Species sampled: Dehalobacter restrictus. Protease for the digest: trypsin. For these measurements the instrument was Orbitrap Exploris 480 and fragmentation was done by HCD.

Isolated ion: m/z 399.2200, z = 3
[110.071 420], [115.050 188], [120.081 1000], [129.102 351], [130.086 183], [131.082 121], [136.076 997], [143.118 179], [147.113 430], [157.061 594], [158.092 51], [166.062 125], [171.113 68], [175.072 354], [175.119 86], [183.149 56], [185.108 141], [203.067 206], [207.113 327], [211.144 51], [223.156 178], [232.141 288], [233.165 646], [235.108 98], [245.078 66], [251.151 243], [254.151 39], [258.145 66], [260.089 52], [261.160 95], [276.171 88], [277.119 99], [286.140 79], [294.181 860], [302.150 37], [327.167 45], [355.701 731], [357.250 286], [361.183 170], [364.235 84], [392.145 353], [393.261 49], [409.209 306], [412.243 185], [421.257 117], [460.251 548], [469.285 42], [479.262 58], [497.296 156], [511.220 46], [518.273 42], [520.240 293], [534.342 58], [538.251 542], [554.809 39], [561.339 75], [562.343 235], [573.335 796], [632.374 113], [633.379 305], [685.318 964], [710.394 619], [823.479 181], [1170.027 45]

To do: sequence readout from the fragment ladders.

The 3+ precursor at m/z 399.2200 corresponds to a neutral mass of 1194.638 Da.

y series, C-terminal end first, starting from the mass of water plus a proton (19.018):
y1 175.119: +156.101 = R
y2 232.141: +57.022 = G
y3 361.183: +129.042 = E
y4 460.251: +99.068 = V
y5 573.335: +113.084 = L/I
y6 710.394: +137.059 = H
y7 823.479: +113.085 = L/I
Last y -> MH+ (whole peptide): 372.17 = a mass that would fit W + W

Reading from the N-terminal end, the b series starts at a proton (1.007):
b2 203.067: +202.060 = a gap (could be A + M, or D + S, in either order)
b3 260.089: +57.022 = G

Given the precursor mass, the b ion at 260.089 and the y ion at 823.479 break bonds that are 113.08 apart: L/I

What the steps support is [202.060 Da]GLLHLVEGR; they leave the rest open. L is written for L/I.

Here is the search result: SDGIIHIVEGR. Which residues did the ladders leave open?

SD weighs 202.059, for the gap of 202.060.
Its calculated mass is 1194.636 Da, and the precursor gives 1194.638.

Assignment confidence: high
Matched peaks:
573.335 y5
355.701 y6^2
710.394 y6
460.251 y4
110.071 H immonium
175.072 a2
232.141 y2
203.067 b2
412.243 y7^2
823.479 y7
361.183 y3
497.296 y9^2
421.257 int GIIH
175.119 y1
364.235 int IIH
286.140 int DGI
479.262 int HIVE
260.089 b3
158.092 y1-NH3
554.809 y10^2